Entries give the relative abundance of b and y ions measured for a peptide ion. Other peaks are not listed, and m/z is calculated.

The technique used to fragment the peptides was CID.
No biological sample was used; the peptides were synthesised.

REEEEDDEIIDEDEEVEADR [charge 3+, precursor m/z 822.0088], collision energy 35
[286.151 1] <b2>
[290.146 9] <y2>
[295.151 1] <y5 2+>
[337.143 2] <b5 2+>
[361.183 27] <y3>
[394.656 5] <b6 2+>
[415.194 6] <b3>
[424.193 1] <y7 2+>
[490.226 56] <y4>
[516.691 5] <b8 2+>
[544.236 9] <b4>
[546.228 4] <y9 2+>
[573.233 24] <b9 2+>
[589.294 33] <y5>
[603.741 6] <y10 2+>
[629.775 28] <b10 2+>
[660.284 17] <y11 2+>
[673.279 9] <b5>
[687.289 19] <b11 2+>
[716.826 9] <y12 2+>
[718.337 25] <y6>
[751.810 23] <b12 2+>
[781.347 11] <y13 2+>
[788.306 9] <b6>
[809.324 11] <b13 2+>
[847.379 15] <y7>
[873.845 13] <b14 2+>
[896.374 5] <y15 2+>
[903.333 5] <b7>
[938.366 52] <b15 2+>
[962.406 18] <y8>
[987.900 100] <b16 2+>
[1025.416 1] <y17 2+>
[1032.375 34] <b8>
[1052.422 65] <b17 2+>
[1087.940 49] <b18 2+>
[1089.938 1] <y18 2+>
[1091.449 12] <y9>
[1145.454 83] <b19 2+>
[1145.459 83] <b9>
[1154.459 2] <y19 2+>
[1206.476 36] <y10>
[1258.543 13] <b10>
[1319.560 9] <y11>
[1373.570 5] <b11>
[1432.644 3] <y12>
[1502.613 1] <b12>
[1561.686 1] <y13>
[1875.725 1] <b15>

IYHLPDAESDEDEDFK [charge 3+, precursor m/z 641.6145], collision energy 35
[269.629 1] <y4 2+>
[277.155 3] <b2>
[294.181 44] <y2>
[312.679 1] <b5 2+>
[370.192 7] <b6 2+>
[391.664 3] <y6 2+>
[405.711 7] <b7 2+>
[409.208 19] <y3>
[414.214 24] <b3>
[449.177 18] <y7 2+>
[470.232 93] <b8 2+>
[492.693 92] <y8 2+>
[513.748 40] <b9 2+>
[527.298 25] <b4>
[538.251 23] <y4>
[557.215 10] <y9 2+>
[571.262 70] <b10 2+>
[592.733 12] <y10 2+>
[624.350 5] <b5>
[635.783 12] <b11 2+>
[650.247 1] <y11 2+>
[653.278 76] <y5>
[693.296 23] <b12 2+>
[698.773 20] <y12 2+>
[739.377 23] <b6>
[757.818 13] <b13 2+>
[782.320 81] <y6>
[810.414 33] <b7>
[815.331 61] <b14 2+>
[823.844 3] <y14 2+>
[888.865 28] <b15 2+>
[897.347 82] <y7>
[905.376 6] <y15 2+>
[939.457 78] <b8>
[984.379 100] <y8>
[1026.489 12] <b9>
[1113.422 9] <y9>
[1141.516 9] <b10>
[1184.459 3] <y10>
[1385.586 1] <b12>
[1396.539 1] <y12>
[1514.628 1] <b13>
[1629.655 1] <b14>

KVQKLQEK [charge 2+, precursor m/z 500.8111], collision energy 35
[147.113 32] <y1>
[228.171 17] <b2>
[259.153 85] <y4 2+>
[276.155 44] <y2>
[299.208 6] <b5 2+>
[323.200 12] <y5 2+>
[356.229 18] <b3>
[363.237 17] <b6 2+>
[387.229 55] <y6 2+>
[404.214 17] <y3>
[427.758 66] <b7 2+>
[436.764 87] <y7 2+>
[484.324 79] <b4>
[517.298 7] <y4>
[597.408 8] <b5>
[645.393 19] <y5>
[725.467 100] <b6>
[773.452 14] <y6>
[854.509 92] <b7>
[872.520 48] <y7>

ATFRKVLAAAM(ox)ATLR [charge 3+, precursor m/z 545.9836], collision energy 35
[173.092 7] <b2>
[175.119 16] <y1>
[195.129 1] <y3 2+>
[288.203 15] <y2>
[304.165 15] <y5 2+>
[320.160 2] <b3>
[339.684 19] <y6 2+>
[352.216 22] <b6 2+>
[375.202 15] <y7 2+>
[389.251 36] <y3>
[408.758 33] <b7 2+>
[410.721 10] <y8 2+>
[444.277 42] <b8 2+>
[460.288 92] <y4>
[467.263 20] <y9 2+>
[476.262 8] <b4>
[479.795 71] <b9 2+>
[515.314 62] <b10 2+>
[516.797 24] <y10 2+>
[580.845 10] <y11 2+>
[588.832 17] <b11 2+>
[604.357 27] <b5>
[607.323 95] <y5>
[624.350 15] <b12 2+>
[674.874 11] <b13 2+>
[678.360 100] <y6>
[703.425 32] <b6>
[731.416 21] <b14 2+>
[732.429 28] <y13 2+>
[749.397 90] <y7>
[816.509 24] <b7>
[820.435 58] <y8>
[887.546 22] <b8>
[933.519 13] <y9>
[958.583 16] <b9>
[1029.620 6] <b10>
[1032.587 1] <y10>
[1160.682 1] <y11>

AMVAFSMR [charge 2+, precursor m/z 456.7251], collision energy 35
[175.119 38] <y1>
[203.085 43] <b2>
[302.153 30] <b3>
[306.152 5] <y5 2+>
[306.159 5] <y2>
[355.686 24] <y6 2+>
[373.190 25] <b4>
[393.191 24] <y3>
[421.207 10] <y7 2+>
[520.259 16] <b5>
[540.260 53] <y4>
[607.291 4] <b6>
[611.297 77] <y5>
[710.365 100] <y6>
[738.331 3] <b7>
[841.406 1] <y7>

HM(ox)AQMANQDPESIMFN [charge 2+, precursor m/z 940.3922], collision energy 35
[280.129 6] <y2>
[285.102 1] <b2>
[356.139 1] <b3>
[411.170 25] <y3>
[464.692 1] <b8 2+>
[484.197 6] <b4>
[522.205 1] <b9 2+>
[524.254 7] <y4>
[611.286 7] <y5>
[615.238 10] <b5>
[635.253 3] <b11 2+>
[678.769 5] <b12 2+>
[686.275 26] <b6>
[740.328 2] <y6>
[800.831 100] <b14 2+>
[837.381 58] <y7>
[928.376 27] <b8>
[952.408 7] <y8>
[1043.403 65] <b9>
[1080.467 7] <y9>
[1140.456 2] <b10>
[1194.510 20] <y10>
[1265.547 10] <y11>
[1269.499 18] <b11>
[1356.531 10] <b12>
[1396.587 7] <y12>
[1469.615 78] <b13>
[1524.646 2] <y13>
[1595.683 1] <y14>
[1600.655 25] <b14>
[1747.724 1] <b15>

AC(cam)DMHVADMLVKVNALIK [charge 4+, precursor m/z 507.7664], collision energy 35
[147.113 1] <y1>
[187.144 1] <y3 2+>
[232.075 14] <b2>
[260.197 2] <y2>
[308.104 10] <b5 2+>
[329.218 2] <y6 2+>
[333.230 1] <y9 3+>
[347.102 17] <b3>
[357.639 8] <b6 2+>
[373.281 1] <y3>
[376.911 1] <y10 3+>
[393.157 10] <b7 2+>
[393.266 10] <y7 2+>
[415.253 1] <y11 3+>
[438.932 1] <y12 3+>
[442.800 8] <y8 2+>
[444.318 2] <y4>
[450.671 8] <b8 2+>
[457.879 1] <b12 3+>
[471.955 6] <y13 3+>
[478.142 5] <b4>
[499.342 35] <y9 2+>
[516.191 2] <b9 2+>
[528.916 1] <b14 3+>
[552.595 1] <b15 3+>
[558.361 7] <y5>
[561.321 100] <y15 3+>
[564.862 37] <y10 2+>
[572.733 3] <b10 2+>
[590.290 1] <b16 3+>
[615.201 10] <b5>
[622.267 19] <b11 2+>
[622.376 19] <y11 2+>
[657.429 41] <y6>
[657.894 41] <y12 2+>
[686.315 1] <b12 2+>
[707.429 34] <y13 2+>
[714.270 2] <b6>
[735.849 1] <b13 2+>
[775.958 9] <y14 2+>
[785.307 8] <b7>
[785.524 8] <y7>
[792.870 1] <b14 2+>
[828.389 7] <b15 2+>
[841.478 2] <y15 2+>
[884.593 5] <y8>
[884.931 5] <b16 2+>
[898.992 1] <y16 2+>
[900.334 2] <b8>
[979.007 1] <y17 2+>
[997.677 1] <y9>
[1031.374 2] <b9>
[1144.458 2] <b10>
[1243.527 2] <b11>
[1243.744 2] <y11>
[1550.909 1] <y14>